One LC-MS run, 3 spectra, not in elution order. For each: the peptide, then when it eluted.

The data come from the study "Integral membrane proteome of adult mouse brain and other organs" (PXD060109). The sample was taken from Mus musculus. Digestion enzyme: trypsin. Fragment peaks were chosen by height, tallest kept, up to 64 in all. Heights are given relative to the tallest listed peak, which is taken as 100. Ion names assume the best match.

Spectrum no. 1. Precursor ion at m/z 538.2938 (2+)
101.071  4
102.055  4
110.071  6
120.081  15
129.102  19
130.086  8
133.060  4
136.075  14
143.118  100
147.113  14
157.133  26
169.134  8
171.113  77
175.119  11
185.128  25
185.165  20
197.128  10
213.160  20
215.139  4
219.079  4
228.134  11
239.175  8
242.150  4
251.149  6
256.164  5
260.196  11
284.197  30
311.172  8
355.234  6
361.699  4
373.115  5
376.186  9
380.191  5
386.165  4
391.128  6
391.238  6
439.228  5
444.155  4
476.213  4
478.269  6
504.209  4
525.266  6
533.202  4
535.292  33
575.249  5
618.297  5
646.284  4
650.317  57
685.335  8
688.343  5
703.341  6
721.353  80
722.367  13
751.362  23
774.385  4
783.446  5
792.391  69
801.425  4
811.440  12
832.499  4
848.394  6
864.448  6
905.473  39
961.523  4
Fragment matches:
147.113 y_1+
260.196 y_2+
391.238 y_3+
478.269 y_4+
535.292 y_5+
650.317 y_6+
721.353 y_7+
792.391 y_8+
905.473 y_9+
171.113 b_2+
284.197 b_3+
355.234 b_4+
129.102 y_1-H2O+
130.086 y_1-NH3+
703.341 y_7-H2O+
774.385 y_8-H2O+
143.118 a_2+
157.133 internal LA-CO
185.128 internal LA
185.165 internal VL-CO
213.160 internal VL
219.079 internal SM
256.164 internal LAA
391.128 internal N[Deamidated]GSM
Top hit: AVLAAN[Deamidated]GSMLK 0.99
Eluted at 72.7 min

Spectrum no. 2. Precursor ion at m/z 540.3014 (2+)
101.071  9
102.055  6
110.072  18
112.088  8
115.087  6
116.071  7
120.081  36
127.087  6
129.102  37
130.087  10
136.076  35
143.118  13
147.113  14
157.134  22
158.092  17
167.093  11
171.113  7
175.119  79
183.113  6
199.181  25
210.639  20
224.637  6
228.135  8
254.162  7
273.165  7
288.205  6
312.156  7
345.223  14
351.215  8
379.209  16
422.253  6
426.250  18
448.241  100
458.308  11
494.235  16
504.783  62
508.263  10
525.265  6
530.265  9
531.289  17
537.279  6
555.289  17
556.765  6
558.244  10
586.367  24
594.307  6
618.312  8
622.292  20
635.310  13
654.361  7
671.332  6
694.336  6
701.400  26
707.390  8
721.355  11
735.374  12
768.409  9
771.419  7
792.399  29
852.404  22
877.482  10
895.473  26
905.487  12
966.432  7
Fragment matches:
175.119 y_1+
288.205 y_2+
345.223 y_3+
458.308 y_4+
586.367 y_5+
701.400 y_6+
895.473 y_7+
448.241 y_7++
504.783 y_8++
379.209 b_3+
494.235 b_4+
622.292 b_5+
735.374 b_6+
792.399 b_7+
905.487 b_8+
158.092 y_1-NH3+
157.134 a_2+
351.215 a_3+
143.118 internal LG-CO
171.113 internal LG
101.071 imm. Q
110.072 imm. H
112.088 imm. R-NH3
Top hit: ALH[Carbamidomethyl]DQLGLR 0.90
Eluted at 53.0 min

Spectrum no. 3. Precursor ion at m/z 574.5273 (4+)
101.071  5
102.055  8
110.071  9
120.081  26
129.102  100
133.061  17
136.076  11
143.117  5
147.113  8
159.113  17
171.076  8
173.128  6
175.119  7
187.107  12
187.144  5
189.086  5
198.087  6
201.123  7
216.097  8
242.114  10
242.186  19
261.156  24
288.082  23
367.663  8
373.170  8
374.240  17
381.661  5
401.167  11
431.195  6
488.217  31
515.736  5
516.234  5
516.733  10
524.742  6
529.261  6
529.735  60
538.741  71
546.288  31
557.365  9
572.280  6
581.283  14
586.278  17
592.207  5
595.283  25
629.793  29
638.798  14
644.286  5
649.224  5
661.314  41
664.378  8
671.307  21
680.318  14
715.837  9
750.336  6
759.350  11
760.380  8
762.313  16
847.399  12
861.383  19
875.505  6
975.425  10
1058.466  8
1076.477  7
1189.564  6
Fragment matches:
133.061 y_1+
261.156 y_2+
374.240 y_3+
546.288 y_5+
661.314 y_6+
760.380 y_7+
592.207 b_5+
762.313 b_7+
381.661 b_7++
861.383 b_8+
431.195 b_8++
975.425 b_9+
488.217 b_9++
1076.477 b_10+
538.741 b_10++
1189.564 b_11+
595.283 b_11++
638.798 b_12++
529.261 y_5-NH3+
644.286 y_6-NH3+
1058.466 b_10-H2O+
529.735 b_10-H2O++
586.278 b_11-H2O++
629.793 b_12-H2O++
680.318 b_13-H2O++
715.837 b_14-H2O++
759.350 b_15-H2O++
159.113 internal SV-CO
171.076 internal ST-H2O
173.128 internal LS-CO
187.107 internal SV
189.086 internal ST
198.087 internal NT-H2O
201.123 internal LS
216.097 internal NT
242.186 internal LK
288.082 internal N[Deamidated]GD
373.170 internal ASVN[Deamidated]
401.167 internal N[Deamidated]GDL
110.071 imm. H
Top hit: SDDHHGLVNTLSTASVN[Deamidated]GDLKN 0.99
Eluted at 84.9 min